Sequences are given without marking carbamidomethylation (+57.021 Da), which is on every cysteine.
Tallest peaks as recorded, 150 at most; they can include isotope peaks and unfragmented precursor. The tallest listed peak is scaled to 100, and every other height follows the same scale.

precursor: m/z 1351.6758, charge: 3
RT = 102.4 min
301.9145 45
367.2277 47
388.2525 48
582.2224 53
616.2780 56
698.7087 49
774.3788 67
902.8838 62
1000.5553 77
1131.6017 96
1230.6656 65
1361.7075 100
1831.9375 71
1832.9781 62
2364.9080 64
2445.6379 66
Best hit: EVAPNQFEFAPLYGTNTTQIDQNIMVMQIIEEVAAK
Chance of being right: 60%
Measured neutral mass: 4052.006 Da
Annotation:
m/z 1361.7075: y12
m/z 1131.6017: y10
m/z 1000.5553: y9
m/z 1230.6656: y11
m/z 388.2525: y4

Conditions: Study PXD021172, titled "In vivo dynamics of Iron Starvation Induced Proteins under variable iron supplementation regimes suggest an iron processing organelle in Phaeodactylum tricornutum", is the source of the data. Taxon: Phaeodactylum tricornutum. Conditions of this sample: material: cells. Digested with trypsin. Analysis was carried out on Q Exactive Plus.